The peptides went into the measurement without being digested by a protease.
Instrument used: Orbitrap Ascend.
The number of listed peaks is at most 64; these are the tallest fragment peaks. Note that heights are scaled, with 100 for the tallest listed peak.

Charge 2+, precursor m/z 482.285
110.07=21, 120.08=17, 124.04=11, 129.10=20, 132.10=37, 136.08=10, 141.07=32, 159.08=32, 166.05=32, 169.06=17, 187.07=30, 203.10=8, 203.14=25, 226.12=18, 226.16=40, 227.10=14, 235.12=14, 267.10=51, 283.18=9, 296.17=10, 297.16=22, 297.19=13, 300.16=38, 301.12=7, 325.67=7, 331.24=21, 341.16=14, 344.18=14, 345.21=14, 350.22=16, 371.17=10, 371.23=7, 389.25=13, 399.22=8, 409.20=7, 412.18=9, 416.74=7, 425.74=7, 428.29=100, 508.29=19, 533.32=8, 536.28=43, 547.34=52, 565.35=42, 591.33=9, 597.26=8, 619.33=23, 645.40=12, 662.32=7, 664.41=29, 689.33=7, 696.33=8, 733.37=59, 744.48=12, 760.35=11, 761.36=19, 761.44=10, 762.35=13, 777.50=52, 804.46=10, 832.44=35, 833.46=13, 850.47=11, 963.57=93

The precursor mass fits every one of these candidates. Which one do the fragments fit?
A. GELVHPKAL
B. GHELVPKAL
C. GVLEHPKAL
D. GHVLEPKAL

Option A, GELVHPKAL. Tally of matched b and y ions: 14 for A, 7 for B, 10 for C and 7 for D.

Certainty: 0.99
Identified fragments:
| m/z | ion |
|---|---|
| 110.07 | H immonium |
| 132.10 | y1 |
| 159.08 | a2 |
| 169.06 | b2-H2O |
| 187.07 | b2 |
| 203.14 | y2 |
| 283.18 | y5^2 |
| 297.19 | int(PKA) |
| 300.16 | b3 |
| 331.24 | y3 |
| 350.22 | int(LVH) |
| 371.23 | a4 |
| 389.25 | y7^2 |
| 399.22 | b4 |
| 416.74 | b8^2 |
| 428.29 | y4 |
| 508.29 | a5 |
| 536.28 | b5 |
| 565.35 | y5 |
| 664.41 | y6 |
| 777.50 | y7 |
| 963.57 | p |